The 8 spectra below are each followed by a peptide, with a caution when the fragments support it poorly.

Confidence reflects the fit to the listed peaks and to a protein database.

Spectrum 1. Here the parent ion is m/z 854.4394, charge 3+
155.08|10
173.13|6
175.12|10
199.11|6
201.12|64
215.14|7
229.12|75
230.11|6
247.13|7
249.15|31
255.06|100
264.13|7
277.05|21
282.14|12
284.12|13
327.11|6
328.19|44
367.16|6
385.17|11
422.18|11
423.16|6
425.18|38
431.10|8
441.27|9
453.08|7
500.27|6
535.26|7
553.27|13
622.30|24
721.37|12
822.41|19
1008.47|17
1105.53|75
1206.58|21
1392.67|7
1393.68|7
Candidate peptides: {"DIVLTQSPTTLSVTPGETVSLSC(cam)R": "secure, 99%"}
Calculated mass: 2560.3054 Da; Mass error: -3.5 ppm; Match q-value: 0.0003
What each peak is:
| m/z | ion |
|---|---|
| 1105.53 | y10 |
| 229.12 | b2 |
| 201.12 | a2 |
| 328.19 | b3 |
| 622.30 | y5 |
| 1206.58 | y11 |
| 822.41 | y7 |
| 1008.47 | y9 |
| 284.12 | internal PGE |
| 553.27 | y10^2 |
| 721.37 | y6 |
| 422.18 | y3 |
| 385.17 | internal TPGE |
| 155.08 | internal PG |
| 175.12 | y1 |
| 441.27 | b4 |
| 1393.68 | y13 13C |
| 535.26 | y4 |
| 1392.67 | y13 |
| 215.14 | internal LT |
| 500.27 | internal PTTLS |
| 199.11 | internal PT |
| 230.11 | internal TQ |

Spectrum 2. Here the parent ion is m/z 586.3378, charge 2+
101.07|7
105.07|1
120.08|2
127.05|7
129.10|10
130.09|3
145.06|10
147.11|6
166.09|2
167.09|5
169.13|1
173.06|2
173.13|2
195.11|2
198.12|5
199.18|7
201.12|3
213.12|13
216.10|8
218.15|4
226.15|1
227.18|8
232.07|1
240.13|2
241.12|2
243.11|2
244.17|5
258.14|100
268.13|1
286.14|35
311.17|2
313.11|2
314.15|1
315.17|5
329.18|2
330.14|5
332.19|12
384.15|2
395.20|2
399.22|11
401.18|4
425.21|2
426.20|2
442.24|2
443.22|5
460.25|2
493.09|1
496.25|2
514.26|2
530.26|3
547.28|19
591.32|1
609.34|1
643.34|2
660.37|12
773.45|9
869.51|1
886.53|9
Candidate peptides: {"(cam)-DILLISQNAK": "probable, 85%", "D(cam)ILLISQNAK": "outside chance, 5%"}
Positional isomers that this scan does not fully resolve.
Calculated mass: 1170.6608 Da; Mass error: +0.2 ppm; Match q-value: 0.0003
What each peak is for the leading candidate:
| m/z | ion |
|---|---|
| 258.14 | a2 |
| 286.14 | b2 |
| 547.28 | y5 |
| 660.37 | y6 |
| 332.19 | y3 |
| 399.22 | b3 |
| 145.06 | a1 |
| 129.10 | y1-18 |
| 886.53 | y8 |
| 773.45 | y7 |
| 227.18 | internal IL |
| 216.10 | internal SQ |
| 101.07 | imm(Q) |
| 199.18 | internal IL-28 |
| 147.11 | y1 |
| 315.17 | y3-17 |
| 443.22 | y4-17 |
| 330.14 | internal SQN |
| 218.15 | y2 |
| 401.18 | internal SQNA |
| 130.09 | y1-17 |
| 201.12 | y2-17 |
| 530.26 | y5-17 |
| 442.24 | y4-18 |
| 460.25 | y4 |
| 243.11 | internal QN |
| 329.18 | internal ISQ |
| 643.34 | y6-17 |
| 173.06 | b1 |
| 311.17 | internal ISQ-18 |
| 268.13 | b2-18 |
| 314.15 | internal QNA |
| 869.51 | y8-17 |

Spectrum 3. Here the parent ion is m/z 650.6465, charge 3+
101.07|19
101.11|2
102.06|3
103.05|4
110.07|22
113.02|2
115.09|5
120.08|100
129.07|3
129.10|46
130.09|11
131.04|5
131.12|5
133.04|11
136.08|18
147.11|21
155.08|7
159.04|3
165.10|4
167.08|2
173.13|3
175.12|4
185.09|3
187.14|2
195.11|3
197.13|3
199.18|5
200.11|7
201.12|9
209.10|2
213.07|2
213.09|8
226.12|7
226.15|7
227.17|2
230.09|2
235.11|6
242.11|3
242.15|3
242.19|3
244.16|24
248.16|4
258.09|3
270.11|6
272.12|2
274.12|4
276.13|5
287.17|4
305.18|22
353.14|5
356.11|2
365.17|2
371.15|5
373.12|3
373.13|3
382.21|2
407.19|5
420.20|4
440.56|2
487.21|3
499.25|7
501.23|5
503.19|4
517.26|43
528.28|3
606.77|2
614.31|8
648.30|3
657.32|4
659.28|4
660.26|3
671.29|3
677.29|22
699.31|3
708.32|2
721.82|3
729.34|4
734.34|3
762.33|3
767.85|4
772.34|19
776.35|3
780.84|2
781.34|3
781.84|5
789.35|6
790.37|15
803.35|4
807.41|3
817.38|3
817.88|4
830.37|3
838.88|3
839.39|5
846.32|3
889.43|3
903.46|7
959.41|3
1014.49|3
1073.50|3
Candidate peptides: {"(carb)-DLKQEDFQLLC(cam)PDGTK": "probable, 90%"}
Calculated mass: 1948.9200 Da; Mass error: -1.2 ppm; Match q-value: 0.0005
What each peak is:
| m/z | ion |
|---|---|
| 120.08 | imm(F) |
| 129.10 | y1-18 |
| 517.26 | y5 |
| 305.18 | y3 |
| 677.29 | y6 |
| 147.11 | y1 |
| 101.07 | imm(Q) |
| 772.34 | b6 |
| 790.37 | y7 |
| 133.04 | imm(C(cam)) |
| 130.09 | y1-17 |
| 213.09 | internal PD |
| 903.46 | y8 |
| 499.25 | y5-18 |
| 270.11 | internal PDG |
| 199.18 | internal LL-28 |
| 501.23 | internal KQED |
| 371.15 | internal PDGT |
| 276.13 | internal FQ |
| 131.04 | a1 |
| 248.16 | y2 |
| 657.32 | b5 |
| 659.28 | y6-18 |
| 420.20 | y4 |
| 274.12 | internal LC(cam) |
| 287.17 | y3-18 |
| 373.12 | internal C(cam)PD |
| 1014.49 | y9-17 |
| 258.09 | internal C(cam)P |
| 373.13 | internal QED |
| 660.26 | y6-17 |
| 185.09 | internal PD-28 |
| 242.19 | internal LK |
| 159.04 | b1 |
| 102.06 | imm(E) |
| 242.15 | internal QL |
| 528.28 | b4 |
| 227.17 | internal LL |
| 101.11 | imm(K) |
| 230.09 | internal C(cam)P-28 |
| 382.21 | b3-18 |
| 272.12 | b2 |

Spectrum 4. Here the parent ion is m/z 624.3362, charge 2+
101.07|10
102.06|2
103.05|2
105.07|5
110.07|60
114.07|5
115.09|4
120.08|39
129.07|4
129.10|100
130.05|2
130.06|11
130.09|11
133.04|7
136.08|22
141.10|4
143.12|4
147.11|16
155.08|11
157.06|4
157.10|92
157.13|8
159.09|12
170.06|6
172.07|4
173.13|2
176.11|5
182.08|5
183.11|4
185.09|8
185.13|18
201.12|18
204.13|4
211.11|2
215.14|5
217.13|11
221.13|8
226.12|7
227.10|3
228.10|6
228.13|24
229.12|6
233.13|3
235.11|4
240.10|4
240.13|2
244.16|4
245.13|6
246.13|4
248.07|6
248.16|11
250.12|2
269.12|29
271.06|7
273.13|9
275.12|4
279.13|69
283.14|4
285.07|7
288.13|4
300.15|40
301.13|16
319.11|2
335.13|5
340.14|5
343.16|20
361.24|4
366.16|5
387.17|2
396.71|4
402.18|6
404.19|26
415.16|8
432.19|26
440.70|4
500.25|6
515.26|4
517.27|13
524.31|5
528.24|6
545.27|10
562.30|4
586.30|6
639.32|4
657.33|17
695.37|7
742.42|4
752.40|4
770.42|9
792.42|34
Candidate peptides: {"(carb)-LADLPGNYITK": "probable, 85%"}
Calculated mass: 1246.6558 Da; Mass error: +1.7 ppm; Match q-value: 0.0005
What each peak is:
| m/z | ion |
|---|---|
| 129.10 | a1 |
| 157.10 | b1 |
| 300.15 | internal ADL |
| 792.42 | y7 |
| 269.12 | internal PGN |
| 432.19 | internal PGNY |
| 228.13 | b2 |
| 136.08 | imm(Y) |
| 343.16 | b3 |
| 147.11 | y1 |
| 248.16 | y2 |
| 130.09 | y1-17 |
| 545.27 | internal PGNYI |
| 695.37 | y6 |
| 524.31 | y4 |
| 335.13 | internal GNY |
| 396.71 | y7^2 |
| 361.24 | y3 |

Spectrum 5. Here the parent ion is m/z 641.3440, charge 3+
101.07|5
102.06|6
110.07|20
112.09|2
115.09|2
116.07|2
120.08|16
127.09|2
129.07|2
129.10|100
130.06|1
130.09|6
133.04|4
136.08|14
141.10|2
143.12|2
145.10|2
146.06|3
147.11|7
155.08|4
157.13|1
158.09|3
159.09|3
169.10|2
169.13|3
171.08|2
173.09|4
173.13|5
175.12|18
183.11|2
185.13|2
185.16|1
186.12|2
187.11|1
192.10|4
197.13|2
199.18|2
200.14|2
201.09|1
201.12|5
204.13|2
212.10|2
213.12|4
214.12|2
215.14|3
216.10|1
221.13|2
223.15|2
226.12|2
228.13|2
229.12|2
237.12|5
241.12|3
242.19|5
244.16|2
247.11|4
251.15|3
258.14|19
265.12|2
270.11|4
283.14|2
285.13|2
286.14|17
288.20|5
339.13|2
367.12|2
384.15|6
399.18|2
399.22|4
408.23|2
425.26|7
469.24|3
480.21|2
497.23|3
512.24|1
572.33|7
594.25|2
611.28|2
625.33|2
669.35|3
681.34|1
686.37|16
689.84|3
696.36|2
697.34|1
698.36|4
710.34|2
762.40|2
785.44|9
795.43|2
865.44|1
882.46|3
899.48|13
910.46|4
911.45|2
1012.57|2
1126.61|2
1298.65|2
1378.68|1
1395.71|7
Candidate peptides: {"(cam)-VELKPGDNLNVNFHLR": "favoured, 70%"}
What each peak is:
| m/z | ion |
|---|---|
| 129.10 | a1 |
| 110.07 | imm(H) |
| 258.14 | a2 |
| 175.12 | y1 |
| 286.14 | b2 |
| 686.37 | y5 |
| 120.08 | imm(F) |
| 899.48 | y7 |
| 785.44 | y6 |
| 425.26 | y3 |
| 572.33 | y4 |
| 1395.71 | y12 |
| 102.06 | imm(E) |
| 384.15 | internal PGDN |
| 288.20 | y2 |
| 242.19 | internal LK |
| 698.36 | y12^2 |
| 155.08 | internal PG |
| 910.46 | b8 |
| 270.11 | internal PGD |
| 399.22 | b3 |
| 669.35 | y5-17 |
| 497.23 | internal PGDNL |
| 689.84 | y12-17^2 |
| 882.46 | y7-17 |
| 251.15 | internal HL |
| 158.09 | y1-17 |
| 611.28 | internal PGDNLN |
| 186.12 | internal NV-28 |
| 1126.61 | y9 |
| 408.23 | y3-17 |
| 112.09 | imm(R-17) |
| 1012.57 | y8 |
| 228.13 | internal NL |
| 285.13 | internal FH |
| 223.15 | internal HL-28 |
| 214.12 | internal NV |
| 127.09 | internal PG-28 |
| 1298.65 | y11 |
| 762.40 | y13^2 |
| 399.18 | internal NFH |
| 200.14 | internal NL-28 |
| 1378.68 | y12-17 |

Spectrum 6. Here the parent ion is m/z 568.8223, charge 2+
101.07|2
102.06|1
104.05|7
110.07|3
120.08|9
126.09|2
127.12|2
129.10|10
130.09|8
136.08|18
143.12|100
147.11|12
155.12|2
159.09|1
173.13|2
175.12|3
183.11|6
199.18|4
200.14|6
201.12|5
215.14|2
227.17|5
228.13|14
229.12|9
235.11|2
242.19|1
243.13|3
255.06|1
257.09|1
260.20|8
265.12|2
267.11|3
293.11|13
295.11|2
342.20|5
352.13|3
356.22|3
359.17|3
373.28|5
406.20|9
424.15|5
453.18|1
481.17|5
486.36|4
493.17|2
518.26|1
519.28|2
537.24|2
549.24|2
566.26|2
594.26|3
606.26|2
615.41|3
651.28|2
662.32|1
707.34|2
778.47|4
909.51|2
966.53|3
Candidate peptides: {"(cam)-LGMYELLLK": "probable, 90%"}
Calculated mass: 1135.6311 Da; Mass error: -0.9 ppm; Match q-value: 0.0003
What each peak is:
| m/z | ion |
|---|---|
| 143.12 | a1 |
| 136.08 | imm(Y) |
| 228.13 | b2 |
| 293.11 | internal YE |
| 147.11 | y1 |
| 129.10 | y1-18 |
| 406.20 | internal YEL |
| 260.20 | y2 |
| 130.09 | y1-17 |
| 104.05 | imm(M) |
| 200.14 | a2 |
| 373.28 | y3 |
| 424.15 | internal MYE |
| 227.17 | internal LL |
| 481.17 | internal GMYE |
| 199.18 | internal LL-28 |
| 778.47 | y6 |
| 486.36 | y4 |
| 966.53 | y8 |
| 352.13 | internal GMY |
| 267.11 | internal MY-28 |
| 243.13 | internal EL |
| 356.22 | internal ELL |
| 615.41 | y5 |
| 359.17 | b3 |
| 295.11 | internal MY |
| 537.24 | internal MYEL |
| 215.14 | internal EL-28 |
| 909.51 | y7 |
| 651.28 | b5 |
| 265.12 | internal YE-28 |
| 519.28 | internal YELL |
| 102.06 | imm(E) |
| 242.19 | y2-18 |

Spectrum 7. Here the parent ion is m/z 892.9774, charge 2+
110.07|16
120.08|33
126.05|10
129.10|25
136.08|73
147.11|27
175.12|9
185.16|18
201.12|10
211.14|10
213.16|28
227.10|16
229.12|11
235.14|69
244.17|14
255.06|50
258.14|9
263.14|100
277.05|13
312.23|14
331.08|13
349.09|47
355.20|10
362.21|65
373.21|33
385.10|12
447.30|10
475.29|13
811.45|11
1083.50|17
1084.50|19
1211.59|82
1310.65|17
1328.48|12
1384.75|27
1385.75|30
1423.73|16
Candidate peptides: {"YVVLVPSELYAGVPEK with a sodium ion in place of a proton (+21.982 Da); the site is not settled": "uncertain, 40%"}
What each peak is:
| m/z | ion |
|---|---|
| 263.14 | b2 |
| 1211.59 | y11 |
| 136.08 | imm(Y) |
| 235.14 | a2 |
| 362.21 | b3 |
| 373.21 | y3 |
| 213.16 | internal VL |
| 147.11 | y1 |
| 129.10 | y1-18 |
| 185.16 | internal VL-28 |
| 1310.65 | y12 |
| 1423.73 | y13 |
| 227.10 | internal PE |
| 312.23 | internal VVL |
| 475.29 | b4 |
| 355.20 | y3-18 |
| 447.30 | a4 |
| 258.14 | y2-18 |

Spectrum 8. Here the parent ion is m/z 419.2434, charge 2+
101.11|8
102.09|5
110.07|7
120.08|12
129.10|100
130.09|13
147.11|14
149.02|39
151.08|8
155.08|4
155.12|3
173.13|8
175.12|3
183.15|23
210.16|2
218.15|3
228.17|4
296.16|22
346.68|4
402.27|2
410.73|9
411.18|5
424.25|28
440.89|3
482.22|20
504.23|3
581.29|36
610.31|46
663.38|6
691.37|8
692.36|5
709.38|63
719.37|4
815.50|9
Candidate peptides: {"KVADALAK, carrying a sodium ion in place of a proton (+21.982 Da) at an undetermined site": "probable, 90%"}
What each peak is:
| m/z | ion |
|---|---|
| 129.10 | y1-18 |
| 709.38 | y7 |
| 610.31 | y6 |
| 147.11 | y1 |
| 130.09 | y1-17 |
| 410.73 | parent-17^2 |
| 101.11 | a1 |
| 691.37 | b7 |
| 663.38 | a7 |
| 692.36 | y7-17 |
| 228.17 | b2 |
| 346.68 | y7-17^2 |
| 218.15 | y2 |
| 210.16 | b2-18 |
| 402.27 | y4 |

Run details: Sample species: Rattus norvegicus. The protease here was trypsin.